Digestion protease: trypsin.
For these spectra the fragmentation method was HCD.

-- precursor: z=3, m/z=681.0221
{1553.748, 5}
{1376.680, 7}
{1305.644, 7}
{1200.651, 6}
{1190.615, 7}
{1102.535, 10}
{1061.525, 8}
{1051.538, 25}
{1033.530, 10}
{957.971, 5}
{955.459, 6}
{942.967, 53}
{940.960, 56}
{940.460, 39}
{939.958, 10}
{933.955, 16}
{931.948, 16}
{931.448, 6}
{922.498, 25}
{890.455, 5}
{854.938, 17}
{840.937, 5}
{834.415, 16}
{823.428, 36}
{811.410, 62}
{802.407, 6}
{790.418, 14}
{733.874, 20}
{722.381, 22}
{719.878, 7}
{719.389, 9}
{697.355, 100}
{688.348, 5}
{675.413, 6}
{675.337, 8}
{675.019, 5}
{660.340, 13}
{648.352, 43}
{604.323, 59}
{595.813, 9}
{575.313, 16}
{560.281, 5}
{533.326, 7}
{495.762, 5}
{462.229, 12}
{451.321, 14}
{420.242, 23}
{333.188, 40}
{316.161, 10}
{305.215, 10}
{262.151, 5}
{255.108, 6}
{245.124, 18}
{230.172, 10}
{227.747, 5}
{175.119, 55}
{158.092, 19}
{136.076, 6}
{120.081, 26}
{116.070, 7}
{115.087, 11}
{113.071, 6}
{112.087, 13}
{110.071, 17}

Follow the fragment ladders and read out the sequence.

Taking the precursor at m/z 681.0221 with its charge of 3+, we get a neutral mass of 2040.044 Da.

y ions in order from the C-terminus, measured from water plus a proton (19.018):
y1 175.119: +156.101 = R
y2 262.151: +87.032 = S
y3 333.188: +71.037 = A
y4 462.229: +129.041 = E
y5 575.313: +113.084 = L/I
y6 722.381: +147.068 = F
y7 823.428: +101.047 = T
y8 922.498: +99.070 = V
y9 1051.538: +129.040 = E
Gap from the last y ion to MH+: 989.51 = residues left unassigned

b-ion series, N-terminus onward, starting at 1.007 (a proton):
b1 420.242: +419.235 = D with the terminal +304.21
b2 533.326: +113.084 = L/I
b3 648.352: +115.026 = D
b4 719.389: +71.037 = A
b5 834.415: +115.026 = D

Joining the ladders at b 834.415 and y 1051.538: 156.11 = R

(tmtpro)-DLDADREVTFLEASR matches; calculated mass 2040.045 Da. Caveat: nothing in these steps tells L from I.

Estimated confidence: 99%
Labelled peaks: 175.119 y1, 262.151 y2, 333.188 y3, 462.229 y4, 575.313 y5, 722.381 y6, 823.428 y7, 922.498 y8, 1051.538 y9, 604.323 y10++, 697.355 y12++, 811.410 y14++, 420.242 b1, 533.326 b2, 648.352 b3, 719.389 b4, 834.415 b5, 495.762 b6++, 560.281 b7++, 660.340 b9++, 733.874 b10++, 790.418 b11++, 854.938 b12++, 890.455 b13++, 158.092 y1-NH3, 245.124 y2-NH3, 316.161 y3-NH3, 1033.530 y9-H2O, 1190.615 y10-NH3, 595.813 y10-NH3++, 1305.644 y11-NH3, 1376.680 y12-NH3, 688.348 y12-H2O++, 802.407 y14-H2O++, 1102.535 b7-NH3, 675.019 parent-H2O+++, 112.087 R-NH3 immonium, 120.081 F immonium, 305.215 intact tag